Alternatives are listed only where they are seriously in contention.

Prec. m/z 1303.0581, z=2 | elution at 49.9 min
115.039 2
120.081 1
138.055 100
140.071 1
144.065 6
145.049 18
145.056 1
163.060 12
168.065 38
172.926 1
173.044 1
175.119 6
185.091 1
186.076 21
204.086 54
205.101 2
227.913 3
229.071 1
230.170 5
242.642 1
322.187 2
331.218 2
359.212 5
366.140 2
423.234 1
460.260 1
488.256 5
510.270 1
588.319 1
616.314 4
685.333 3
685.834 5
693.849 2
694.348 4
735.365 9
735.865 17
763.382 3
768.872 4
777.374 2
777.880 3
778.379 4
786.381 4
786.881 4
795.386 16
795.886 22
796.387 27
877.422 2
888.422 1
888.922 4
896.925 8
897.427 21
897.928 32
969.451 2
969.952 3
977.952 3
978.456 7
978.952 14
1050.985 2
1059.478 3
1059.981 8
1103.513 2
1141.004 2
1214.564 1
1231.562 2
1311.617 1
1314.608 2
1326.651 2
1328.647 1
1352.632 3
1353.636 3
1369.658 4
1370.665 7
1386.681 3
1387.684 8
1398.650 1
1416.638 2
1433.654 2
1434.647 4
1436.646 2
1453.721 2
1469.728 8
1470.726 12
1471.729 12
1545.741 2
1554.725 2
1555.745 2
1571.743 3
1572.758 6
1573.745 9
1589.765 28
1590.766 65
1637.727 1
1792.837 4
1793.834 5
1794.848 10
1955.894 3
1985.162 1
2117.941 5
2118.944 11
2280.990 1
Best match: (+229.16)-EEQFN(+1216.42)STFR isolated at M+2
How sure: 0.90
PTMs: a TMT 6/10/11-plex tag on the N-terminus and an N-glycan of composition HexNAc2Hex5 on N5
Monoisotopic mass: 2602.1007 Da
Backbone bonds with an ion: 8 of 8
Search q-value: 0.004
Neutral mass: 2604.102 Da (M+2 peak)
Order not fixed by the main ion series: none
Ion assignments:
  138.055 HexNAc fragment oxonium
  1590.766 Y1+i
  204.086 HexNAc oxonium
  168.065 HexNAc-2H2O oxonium
  897.928 Y2^2+2i
  1589.765 Y1
  796.387 Y1^2+2i
  795.886 Y1^2+i
  186.076 HexNAc-H2O oxonium
  897.427 Y2^2+i
  795.386 Y1^2
  978.952 Y3^2+2i
  1794.848 Y2+2i
  896.925 Y2^2
  1387.684 Y0+i
  978.456 Y3^2+i
  175.119 y1
  144.065 HexNAc fragment oxonium
  488.256 b2
  230.170 cleaved tag
  359.212 b1
  1793.834 Y2+i
  694.348 Y0^2+i
  616.314 b3
  1792.837 Y2
  763.382 b4
  1386.681 Y0
  977.952 Y3^2
  366.140 HexHexNAc oxonium
  877.422 b5
  693.849 Y0^2
  331.218 a1
  322.187 y2
  120.081 Imm-F
  460.260 a2
  510.270 y4
  588.319 a3
  423.234 y3

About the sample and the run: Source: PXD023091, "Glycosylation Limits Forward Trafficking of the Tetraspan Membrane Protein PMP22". Species sampled: Homo sapiens. Sample details: strain: HEK293; material: cell lysate; treatment: anti-myc co-immunoprecipitation (PMP22 bait); extract: anti-myc immunoprecipitate; method: TMT 6-plex, MudPIT LC-MS/MS. Proteins were subjected to digestion with trypsin. For these spectra the fragmentation method was HCD.